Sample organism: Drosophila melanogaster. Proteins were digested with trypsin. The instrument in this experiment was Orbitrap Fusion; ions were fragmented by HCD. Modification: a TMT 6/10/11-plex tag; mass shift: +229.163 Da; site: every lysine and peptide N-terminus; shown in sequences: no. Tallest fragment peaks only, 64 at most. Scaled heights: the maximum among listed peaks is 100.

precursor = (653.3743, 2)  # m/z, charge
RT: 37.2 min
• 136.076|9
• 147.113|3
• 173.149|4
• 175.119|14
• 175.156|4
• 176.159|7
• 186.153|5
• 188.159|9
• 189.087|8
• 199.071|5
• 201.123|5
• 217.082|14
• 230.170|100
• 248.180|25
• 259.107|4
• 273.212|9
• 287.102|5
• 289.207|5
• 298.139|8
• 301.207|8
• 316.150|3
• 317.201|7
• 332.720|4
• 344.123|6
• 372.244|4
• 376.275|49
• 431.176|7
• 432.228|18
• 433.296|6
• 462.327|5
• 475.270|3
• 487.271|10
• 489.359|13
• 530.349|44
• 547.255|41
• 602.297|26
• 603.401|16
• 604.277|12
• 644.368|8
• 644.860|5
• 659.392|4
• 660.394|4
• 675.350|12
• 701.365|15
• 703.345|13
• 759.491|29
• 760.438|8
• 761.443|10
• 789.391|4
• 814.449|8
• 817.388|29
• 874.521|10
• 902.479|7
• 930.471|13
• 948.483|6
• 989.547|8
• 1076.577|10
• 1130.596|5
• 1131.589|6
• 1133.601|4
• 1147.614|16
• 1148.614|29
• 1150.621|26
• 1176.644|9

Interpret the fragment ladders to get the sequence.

The precursor's neutral mass is 1304.734 Da, given m/z 653.3743 and charge 2+.

y series | from C-terminus | start H2O + H+ (19.018):
y1 376.275: +357.257 = K(+229.16)
y2 489.359: +113.084 = L/I
y3 603.401: +114.042 = N
y ion 759.491: +156.090 = possibly R, or G + V
y ion 874.521: +115.030 = D
y ion 989.547: +115.026 = D
The last y ion falls 316.19 short of MH+, which corresponds to S with the terminal +229.16

b series read N-terminus first; origin at a proton (1.007):
b1 317.201: +316.194 = S with the terminal +229.16
b2 432.228: +115.027 = D
b3 547.255: +115.027 = D
b4 604.277: +57.022 = G
b5 703.345: +99.068 = V
b6 817.388: +114.043 = N
b7 930.471: +113.083 = L/I
MH+ less water exceeds the last b ion by 357.26, corresponding to K(+229.16)

The match is SDDGVNIK (calculated mass 1304.734 Da). The mass differences alone cannot distinguish L from I.

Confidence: 99%
Interpreted peaks: [(230.170, "cleaved tag"), (289.207, "a1"), (317.201, "b1"), (376.275, "y1"), (432.228, "b2"), (489.359, "y2"), (547.255, "b3"), (603.401, "y3"), (604.277, "b4"), (644.368, "precursor-H2O(2+)"), (644.860, "precursor-NH3(2+)"), (675.350, "a5"), (703.345, "b5"), (759.491, "y5"), (789.391, "a6"), (817.388, "b6"), (874.521, "y6"), (902.479, "a7"), (930.471, "b7"), (989.547, "y7")]